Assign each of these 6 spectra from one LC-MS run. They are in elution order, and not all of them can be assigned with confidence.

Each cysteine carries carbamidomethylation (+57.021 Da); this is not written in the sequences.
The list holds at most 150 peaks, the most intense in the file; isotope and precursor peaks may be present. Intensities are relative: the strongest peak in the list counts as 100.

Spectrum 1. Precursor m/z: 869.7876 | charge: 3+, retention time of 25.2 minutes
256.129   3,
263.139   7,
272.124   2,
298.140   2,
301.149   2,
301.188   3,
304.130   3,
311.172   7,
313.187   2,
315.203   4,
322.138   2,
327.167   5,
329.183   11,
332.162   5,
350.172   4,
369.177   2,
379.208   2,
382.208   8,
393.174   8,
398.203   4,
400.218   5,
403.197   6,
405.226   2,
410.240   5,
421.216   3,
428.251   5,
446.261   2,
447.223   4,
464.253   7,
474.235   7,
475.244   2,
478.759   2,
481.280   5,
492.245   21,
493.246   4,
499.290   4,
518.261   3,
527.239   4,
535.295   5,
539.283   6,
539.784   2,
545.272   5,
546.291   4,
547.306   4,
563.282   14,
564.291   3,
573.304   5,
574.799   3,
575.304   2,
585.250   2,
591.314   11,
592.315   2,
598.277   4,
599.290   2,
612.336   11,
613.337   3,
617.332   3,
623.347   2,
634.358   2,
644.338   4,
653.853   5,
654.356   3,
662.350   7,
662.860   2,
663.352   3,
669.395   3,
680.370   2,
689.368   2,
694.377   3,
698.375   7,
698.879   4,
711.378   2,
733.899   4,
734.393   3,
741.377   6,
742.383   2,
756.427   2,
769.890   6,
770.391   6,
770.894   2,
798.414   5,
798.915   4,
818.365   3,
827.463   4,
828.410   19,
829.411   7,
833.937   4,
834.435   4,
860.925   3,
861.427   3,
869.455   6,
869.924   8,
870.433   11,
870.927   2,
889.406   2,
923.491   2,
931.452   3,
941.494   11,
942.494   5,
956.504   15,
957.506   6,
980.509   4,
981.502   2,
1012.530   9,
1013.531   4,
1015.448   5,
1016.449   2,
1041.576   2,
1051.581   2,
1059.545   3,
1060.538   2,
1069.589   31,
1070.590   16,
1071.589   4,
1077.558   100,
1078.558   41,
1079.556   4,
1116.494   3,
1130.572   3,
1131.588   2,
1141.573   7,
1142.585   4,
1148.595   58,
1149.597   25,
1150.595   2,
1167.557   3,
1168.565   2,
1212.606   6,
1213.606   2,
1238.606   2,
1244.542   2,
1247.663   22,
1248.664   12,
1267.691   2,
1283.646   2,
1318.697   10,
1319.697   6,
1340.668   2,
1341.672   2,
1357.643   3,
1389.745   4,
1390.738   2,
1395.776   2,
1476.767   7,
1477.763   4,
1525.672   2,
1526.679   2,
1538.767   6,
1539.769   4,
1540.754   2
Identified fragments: 256.129 int. PTG, 272.124 int. EAA, 298.140 int. PEA, 301.149 int. AASA, 315.203 y3, 327.167 int. PTGA, 369.177 int. PEAA, 398.203 int. PTGAA, 405.226 b9-H2O++, 478.759 b10++, 535.295 b11++, 612.336 y6, 613.337 y6 M+1, 653.853 b14-H2O++, 654.356 b14-H2O++ M+1, 662.860 b14++, 669.395 b7, 689.368 b15-H2O++, 698.375 b15++, 698.879 b15++ M+1, 733.899 b16++, 734.393 b16++ M+1, 741.377 y7, 742.383 y7 M+1, 756.427 b8, 769.890 y16++, 770.391 y16++ M+1, 770.894 y16++ M+2, 798.414 b17++, 798.915 b17++ M+1, 827.463 b9, 828.410 y8, 829.411 y8 M+1, 833.937 b18++, 834.435 b18++ M+1, 923.491 y9-H2O, 941.494 y9, 942.494 y9 M+1, 956.504 b10, 957.506 b10 M+1, 1012.530 y10, 1013.531 y10 M+1, 1051.581 b11-H2O, 1069.589 b11, 1070.590 b11 M+1, 1071.589 b11 M+2, 1141.573 y11, 1142.585 y11 M+1, 1212.606 y12, 1213.606 y12 M+1, 1267.691 b13, 1283.646 y13, 1340.668 y14, 1341.672 y14 M+1, 1538.767 y16, 1539.769 y16 M+1
Rank 1: K(+14.02)AAIEAASAELPTGAAEAISEPEAAPK
Certainty: weak, 60%
Other possibilities: KAAIE(+14.02)AASAELPTGAAEAISEPEAAPK (very weak, 20%)
Protein's organism: Myxococcus xanthus
Neutral mass: 2606.341 Da

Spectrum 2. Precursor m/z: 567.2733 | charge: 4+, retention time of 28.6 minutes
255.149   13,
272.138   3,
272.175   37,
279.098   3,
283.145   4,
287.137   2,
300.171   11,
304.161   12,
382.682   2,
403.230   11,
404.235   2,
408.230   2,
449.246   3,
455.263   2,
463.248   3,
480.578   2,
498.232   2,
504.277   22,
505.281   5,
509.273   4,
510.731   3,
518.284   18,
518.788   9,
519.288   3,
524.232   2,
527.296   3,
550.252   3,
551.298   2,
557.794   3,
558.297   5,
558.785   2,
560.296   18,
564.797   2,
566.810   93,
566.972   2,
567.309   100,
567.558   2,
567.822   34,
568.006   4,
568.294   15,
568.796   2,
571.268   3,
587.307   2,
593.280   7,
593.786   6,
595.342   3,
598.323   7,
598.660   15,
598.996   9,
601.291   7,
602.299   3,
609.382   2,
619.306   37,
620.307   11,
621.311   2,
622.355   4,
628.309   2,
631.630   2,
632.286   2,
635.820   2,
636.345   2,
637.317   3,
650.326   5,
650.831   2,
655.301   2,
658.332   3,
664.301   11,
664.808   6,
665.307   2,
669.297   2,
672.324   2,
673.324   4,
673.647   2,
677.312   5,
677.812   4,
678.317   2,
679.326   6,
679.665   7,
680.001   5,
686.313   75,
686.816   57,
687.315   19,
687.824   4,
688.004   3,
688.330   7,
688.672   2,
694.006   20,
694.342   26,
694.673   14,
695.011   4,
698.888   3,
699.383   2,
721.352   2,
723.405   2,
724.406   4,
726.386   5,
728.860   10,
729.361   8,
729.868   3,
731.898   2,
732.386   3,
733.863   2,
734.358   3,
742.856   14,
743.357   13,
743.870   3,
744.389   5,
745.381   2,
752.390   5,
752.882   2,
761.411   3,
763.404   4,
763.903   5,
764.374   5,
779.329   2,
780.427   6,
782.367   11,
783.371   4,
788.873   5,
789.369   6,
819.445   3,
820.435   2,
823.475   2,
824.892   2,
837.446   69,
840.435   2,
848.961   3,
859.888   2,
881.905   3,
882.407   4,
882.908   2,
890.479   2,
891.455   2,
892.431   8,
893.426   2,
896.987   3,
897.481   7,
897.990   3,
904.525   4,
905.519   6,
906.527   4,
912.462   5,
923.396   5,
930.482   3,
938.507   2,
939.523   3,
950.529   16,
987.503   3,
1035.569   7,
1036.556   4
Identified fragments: 287.137 y2-NH3, 304.161 y2, 382.682 y6-H2O++, 403.230 y3, 404.235 y3 M+1, 504.277 y4, 505.281 y4 M+1, 601.291 y5-H2O, 602.299 y5-H2O M+1, 619.306 y5, 620.307 y5 M+1, 621.311 y5 M+2, 677.312 b13-H2O++, 677.812 b13-H2O++ M+1, 678.317 b13-H2O++ M+2, 686.313 b13++, 686.816 b13++ M+1, 687.315 b13++ M+2, 694.006 y18+++, 694.342 y18+++ M+1, 694.673 y18+++ M+2, 695.011 y18+++ M+3, 733.863 b14-H2O++, 734.358 b14-NH3++, 742.856 b14++, 743.357 b14++ M+1, 782.367 y6, 783.371 y6 M+1, 881.905 b16++, 882.407 b16++ M+1, 882.908 b16++ M+2
Rank 1: GEGIQHLALTTPDIYDTVER + a potassium ion in place of a proton (+37.956 Da) (site open)
Certainty: weak, 40%
Other possibilities: none
Neutral mass: 2265.064 Da

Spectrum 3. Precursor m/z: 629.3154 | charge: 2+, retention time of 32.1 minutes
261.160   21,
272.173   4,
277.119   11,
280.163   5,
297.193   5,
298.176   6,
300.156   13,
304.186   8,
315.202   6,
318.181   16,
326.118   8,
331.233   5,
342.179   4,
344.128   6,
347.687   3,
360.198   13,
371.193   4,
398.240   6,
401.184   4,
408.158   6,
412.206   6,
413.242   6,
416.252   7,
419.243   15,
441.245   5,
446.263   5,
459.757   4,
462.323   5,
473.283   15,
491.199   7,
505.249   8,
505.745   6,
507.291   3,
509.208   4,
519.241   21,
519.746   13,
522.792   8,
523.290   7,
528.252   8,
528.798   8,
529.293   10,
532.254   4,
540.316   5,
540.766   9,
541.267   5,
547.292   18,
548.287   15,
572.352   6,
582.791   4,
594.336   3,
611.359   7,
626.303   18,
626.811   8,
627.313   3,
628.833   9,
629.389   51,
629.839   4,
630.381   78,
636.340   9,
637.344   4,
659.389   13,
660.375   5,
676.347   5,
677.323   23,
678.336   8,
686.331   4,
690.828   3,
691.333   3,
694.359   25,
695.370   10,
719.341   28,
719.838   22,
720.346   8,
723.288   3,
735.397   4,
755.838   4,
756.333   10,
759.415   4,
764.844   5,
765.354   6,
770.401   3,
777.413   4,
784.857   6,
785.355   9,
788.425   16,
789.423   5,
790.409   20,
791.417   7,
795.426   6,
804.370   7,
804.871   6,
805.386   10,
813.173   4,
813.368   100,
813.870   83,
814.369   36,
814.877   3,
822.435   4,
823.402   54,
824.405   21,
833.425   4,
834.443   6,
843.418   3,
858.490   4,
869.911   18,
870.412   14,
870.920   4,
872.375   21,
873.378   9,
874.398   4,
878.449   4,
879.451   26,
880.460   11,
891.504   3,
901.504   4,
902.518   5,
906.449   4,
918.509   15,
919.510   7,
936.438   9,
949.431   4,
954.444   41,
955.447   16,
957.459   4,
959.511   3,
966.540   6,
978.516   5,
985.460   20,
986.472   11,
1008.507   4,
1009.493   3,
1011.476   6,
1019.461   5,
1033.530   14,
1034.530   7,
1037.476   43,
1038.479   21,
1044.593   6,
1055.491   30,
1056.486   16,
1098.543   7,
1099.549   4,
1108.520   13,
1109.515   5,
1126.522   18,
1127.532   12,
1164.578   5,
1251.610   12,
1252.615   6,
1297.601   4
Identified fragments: 297.193 b3-H2O, 298.176 b3-NH3, 304.186 y3, 315.202 b3, 347.687 b6++, 398.240 b4-H2O, 408.158 int. MFE, 412.206 b7++, 416.252 b4, 509.208 int. TMFE, 519.241 b9-H2O++, 519.746 b9-H2O++ M+1, 528.252 b9++, 547.292 b5, 676.347 b6-H2O, 694.359 b6, 805.386 b7-H2O, 823.402 b7, 824.405 b7 M+1, 936.438 b8-H2O, 954.444 b8, 955.447 b8 M+1, 1037.476 b9-H2O, 1038.479 b9-H2O M+1, 1055.491 b9, 1056.486 b9 M+1, 1108.520 b10-H2O, 1109.515 b10-H2O M+1, 1126.522 b10, 1127.532 b10 M+1
Rank 1: KSVTMFEMTAL
Certainty: very strong, 99%
Other possibilities: none
PTMs: none
Formula: C55H92N12O17S2
Protein's organism: Myxococcus xanthus
Neutral mass: 1256.616 Da
Residues whose order the peaks leave open: K1-V3

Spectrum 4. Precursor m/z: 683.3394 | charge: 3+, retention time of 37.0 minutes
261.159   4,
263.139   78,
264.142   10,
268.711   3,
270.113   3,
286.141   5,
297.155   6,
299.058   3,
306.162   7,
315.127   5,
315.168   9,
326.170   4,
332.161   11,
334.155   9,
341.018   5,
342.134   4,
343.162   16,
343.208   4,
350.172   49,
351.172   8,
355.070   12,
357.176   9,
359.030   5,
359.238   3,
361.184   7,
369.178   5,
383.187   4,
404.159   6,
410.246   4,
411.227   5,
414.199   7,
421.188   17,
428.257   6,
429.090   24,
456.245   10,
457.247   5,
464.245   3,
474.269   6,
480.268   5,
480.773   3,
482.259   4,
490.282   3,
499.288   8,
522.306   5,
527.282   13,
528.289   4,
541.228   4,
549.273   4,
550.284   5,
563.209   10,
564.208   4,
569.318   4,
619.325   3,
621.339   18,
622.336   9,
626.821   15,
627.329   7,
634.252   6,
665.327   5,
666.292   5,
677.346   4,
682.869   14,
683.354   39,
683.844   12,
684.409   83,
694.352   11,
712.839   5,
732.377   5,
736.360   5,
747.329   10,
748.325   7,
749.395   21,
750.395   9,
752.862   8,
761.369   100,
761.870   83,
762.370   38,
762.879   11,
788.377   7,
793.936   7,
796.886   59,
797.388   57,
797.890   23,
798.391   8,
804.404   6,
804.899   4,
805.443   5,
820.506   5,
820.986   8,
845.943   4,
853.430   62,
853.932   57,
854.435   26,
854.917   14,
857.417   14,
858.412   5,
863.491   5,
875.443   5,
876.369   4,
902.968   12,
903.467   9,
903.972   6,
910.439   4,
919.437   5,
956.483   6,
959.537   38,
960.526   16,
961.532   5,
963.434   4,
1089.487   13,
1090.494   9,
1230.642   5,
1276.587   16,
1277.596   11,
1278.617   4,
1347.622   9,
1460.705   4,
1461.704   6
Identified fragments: 261.159 int. FI, 286.141 int. GEV, 315.168 a4, 343.162 b4, 361.184 y3, 456.245 b5, 457.247 b5 M+1, 474.269 y4, 480.268 y8++, 480.773 y8++ M+1, 499.288 a6, 527.282 b6, 528.289 b6 M+1, 563.209 int. PGDGVD(+21.98), 564.208 int. PGDGVD(+21.98) M+1, 621.339 y5, 626.821 y11++, 677.346 p-H2O+++, 712.839 y13++, 732.377 y6-NH3, 749.395 y6, 750.395 y6 M+1, 752.862 y14-NH3++, 761.369 y14++, 761.870 y14++ M+1, 762.370 y14++ M+2, 762.879 y14++ M+3, 788.377 y15-NH3++, 796.886 y15++, 797.388 y15++ M+1, 797.890 y15++ M+2, 798.391 y15++ M+3, 853.430 y16++, 853.932 y16++ M+1, 854.435 y16++ M+2, 902.968 y17++, 903.467 y17++ M+1, 903.972 y17++ M+2, 959.537 y8, 1089.487 b12, 1090.494 b12 M+1
Rank 1: GGEVLAPGDGVDPLQFIDAR and a sodium ion in place of a proton (+21.982 Da), position not fixed by the fragments
Certainty: strong, 90%
Other possibilities: none
Neutral mass: 2046.996 Da

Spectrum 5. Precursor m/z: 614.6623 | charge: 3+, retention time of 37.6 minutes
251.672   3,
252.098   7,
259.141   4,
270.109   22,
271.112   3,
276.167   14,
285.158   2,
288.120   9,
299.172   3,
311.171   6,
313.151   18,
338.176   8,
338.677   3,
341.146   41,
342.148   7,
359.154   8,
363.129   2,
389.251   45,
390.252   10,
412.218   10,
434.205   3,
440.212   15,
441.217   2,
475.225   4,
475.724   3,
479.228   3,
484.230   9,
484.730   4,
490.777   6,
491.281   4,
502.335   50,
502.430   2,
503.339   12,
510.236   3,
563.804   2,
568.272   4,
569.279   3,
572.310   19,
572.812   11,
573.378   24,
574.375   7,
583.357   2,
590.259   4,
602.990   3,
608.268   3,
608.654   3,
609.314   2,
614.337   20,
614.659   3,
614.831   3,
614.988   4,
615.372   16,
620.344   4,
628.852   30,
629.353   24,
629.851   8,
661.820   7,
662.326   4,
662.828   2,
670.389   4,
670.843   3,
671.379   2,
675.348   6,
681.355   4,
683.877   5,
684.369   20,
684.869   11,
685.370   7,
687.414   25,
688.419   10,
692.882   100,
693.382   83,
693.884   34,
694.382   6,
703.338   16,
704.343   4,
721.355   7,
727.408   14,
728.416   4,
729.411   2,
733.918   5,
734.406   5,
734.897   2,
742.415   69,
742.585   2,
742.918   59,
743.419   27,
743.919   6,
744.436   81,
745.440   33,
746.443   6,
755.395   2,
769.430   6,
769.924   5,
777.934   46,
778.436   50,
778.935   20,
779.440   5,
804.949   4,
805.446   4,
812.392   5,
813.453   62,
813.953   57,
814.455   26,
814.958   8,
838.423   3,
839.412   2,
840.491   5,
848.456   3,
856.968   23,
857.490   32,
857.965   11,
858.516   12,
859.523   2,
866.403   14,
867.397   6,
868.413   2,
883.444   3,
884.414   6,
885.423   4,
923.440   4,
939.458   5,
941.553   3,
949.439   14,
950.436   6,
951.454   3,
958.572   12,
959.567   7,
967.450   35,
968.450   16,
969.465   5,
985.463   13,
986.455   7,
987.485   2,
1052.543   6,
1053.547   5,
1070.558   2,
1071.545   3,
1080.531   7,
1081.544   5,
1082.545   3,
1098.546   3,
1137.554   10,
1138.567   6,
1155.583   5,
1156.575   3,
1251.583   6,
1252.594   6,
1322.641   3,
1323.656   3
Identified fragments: nothing assigned
Rank 1: unknown
Neutral mass: 1840.965 Da

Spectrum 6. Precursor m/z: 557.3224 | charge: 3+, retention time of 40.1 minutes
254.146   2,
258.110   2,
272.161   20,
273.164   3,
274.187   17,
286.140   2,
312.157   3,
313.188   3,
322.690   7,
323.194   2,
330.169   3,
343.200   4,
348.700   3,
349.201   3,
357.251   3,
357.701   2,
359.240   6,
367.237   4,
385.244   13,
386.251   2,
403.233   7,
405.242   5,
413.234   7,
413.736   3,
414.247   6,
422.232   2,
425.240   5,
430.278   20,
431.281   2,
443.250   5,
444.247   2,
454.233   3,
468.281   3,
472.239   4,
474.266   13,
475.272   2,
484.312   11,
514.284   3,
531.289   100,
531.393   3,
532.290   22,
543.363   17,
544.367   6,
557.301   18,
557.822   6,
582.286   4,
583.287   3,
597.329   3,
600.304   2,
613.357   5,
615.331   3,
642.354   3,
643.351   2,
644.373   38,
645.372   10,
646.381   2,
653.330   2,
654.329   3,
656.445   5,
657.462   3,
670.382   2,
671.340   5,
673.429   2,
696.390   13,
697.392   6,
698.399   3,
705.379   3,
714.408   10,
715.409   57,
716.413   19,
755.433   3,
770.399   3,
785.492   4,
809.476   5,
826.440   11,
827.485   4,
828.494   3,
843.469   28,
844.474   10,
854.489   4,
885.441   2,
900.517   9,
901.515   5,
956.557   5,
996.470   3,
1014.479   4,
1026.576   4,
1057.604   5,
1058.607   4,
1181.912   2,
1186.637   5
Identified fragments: 254.146 b3-H2O, 258.110 int. GAE, 272.161 b3, 273.164 b3 M+1, 274.187 y2, 312.157 int. VET-H2O, 313.188 int. LQA, 322.690 y6++, 323.194 y6++ M+1, 330.169 int. VET, 343.200 int. TLQ, 357.251 a4, 367.237 b4-H2O, 385.244 b4, 386.251 b4 M+1, 403.233 y3, 413.234 y8-H2O++, 413.736 y8-H2O++ M+1, 422.232 y8++, 443.250 int. LVET, 472.239 int. ETLQ, 474.266 y4, 475.272 y4 M+1, 484.312 b5, 531.289 y5, 532.290 y5 M+1, 613.357 b6, 644.373 y6, 645.372 y6 M+1, 646.381 y6 M+2, 696.390 b7-H2O, 697.392 b7-H2O M+1, 698.399 b7-H2O M+2, 714.408 b7, 715.409 y7, 716.413 y7 M+1, 809.476 b8-H2O, 826.440 y8-NH3, 827.485 b8, 828.494 b8 M+1, 843.469 y8, 844.474 y8 M+1, 956.557 y9, 1026.576 b10, 1057.604 y10, 1058.607 y10 M+1, 1186.637 y11
Rank 1: TAVLVETLQALGAEVR
Certainty: very strong, 99%
Other possibilities: none
PTMs: none
Formula: C73H128N20O24
Protein's organism: Myxococcus xanthus
Neutral mass: 1668.945 Da
Residues whose order the peaks leave open: T1-V3, V15-R16

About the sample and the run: Source organism: Myxococcus xanthus DK 1622. Experimental condition: strain: DK1622 background; material: cells. The digesting enzyme was trypsin. Run on Orbitrap Exploris 480, fragmented with HCD.